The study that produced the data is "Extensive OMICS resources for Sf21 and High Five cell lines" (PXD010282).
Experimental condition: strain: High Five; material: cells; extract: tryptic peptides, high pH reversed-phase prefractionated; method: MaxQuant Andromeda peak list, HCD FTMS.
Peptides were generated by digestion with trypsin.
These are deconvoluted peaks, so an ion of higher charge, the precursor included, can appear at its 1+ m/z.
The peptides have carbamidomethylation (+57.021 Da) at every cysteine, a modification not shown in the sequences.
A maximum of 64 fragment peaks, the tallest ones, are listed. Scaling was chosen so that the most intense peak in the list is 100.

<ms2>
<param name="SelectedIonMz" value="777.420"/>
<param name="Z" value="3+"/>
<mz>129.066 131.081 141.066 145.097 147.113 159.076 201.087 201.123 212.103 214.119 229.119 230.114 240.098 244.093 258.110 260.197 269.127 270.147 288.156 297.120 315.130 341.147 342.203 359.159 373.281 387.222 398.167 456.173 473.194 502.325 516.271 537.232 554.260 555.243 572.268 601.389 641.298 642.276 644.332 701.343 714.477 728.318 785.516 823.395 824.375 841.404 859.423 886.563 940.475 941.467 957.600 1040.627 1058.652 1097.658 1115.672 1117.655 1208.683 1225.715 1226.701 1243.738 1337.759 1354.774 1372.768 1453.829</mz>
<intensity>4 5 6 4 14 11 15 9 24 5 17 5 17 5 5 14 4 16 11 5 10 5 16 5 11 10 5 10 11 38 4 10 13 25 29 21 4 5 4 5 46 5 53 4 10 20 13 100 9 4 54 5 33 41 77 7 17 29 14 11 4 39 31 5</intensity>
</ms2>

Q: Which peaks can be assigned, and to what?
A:
- 131.081: a2
- 141.066: b2-H2O
- 147.113: y1
- 159.076: b2
- 201.087: int AE
- 201.123: int SL
- 212.103: b3-H2O
- 214.119: int NV
- 229.119: int VE
- 230.114: b3
- 240.098: int EQ-H2O
- 244.093: int EN
- 258.110: int EQ
- 260.197: y2
- 270.147: int SSL-H2O
- 288.156: int SSL
- 297.120: int AEN-H2O
- 315.130: int AEN
- 341.147: b4-H2O
- 342.203: int LVE
- 359.159: b4
- 373.281: y3
- 387.222: int VSSL
- 456.173: b5-NH3
- 473.194: b5
- 502.325: y4
- 554.260: b6-H2O
- 555.243: b6-NH3
- 572.268: b6
- 601.389: y5
- 641.298: b7-H2O
- 642.276: b7-NH3
- 714.477: y6
- 728.318: b8-H2O
- 785.516: y7
- 841.404: b9-H2O
- 859.423: b9
- 886.563: y8
- 940.475: b10-H2O
- 941.467: b10-NH3
- 957.600: y9
- 1040.627: y10-H2O
- 1058.652: y10
- 1097.658: y11-H2O
- 1115.672: y11
- 1225.715: y12-H2O
- 1226.701: y12-NH3
- 1243.738: y12
- 1354.774: y13-H2O
- 1372.768: y13
- 1453.829: y14-H2O

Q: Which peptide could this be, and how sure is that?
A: GTAENVSSLVEQGTATALVELLK
Assignment confidence: confident

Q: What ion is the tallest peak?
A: The ion observed at m/z 886.563 is y8. It represents the last 8 residues (TALVELLK), charge 1+.

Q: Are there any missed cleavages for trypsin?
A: Zero missed sites.

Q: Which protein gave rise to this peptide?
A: Armadillo repeat-containing protein 8 (LOC113498001, A0A7E5VZA6, Trichoplusia ni), residues 85 to 107.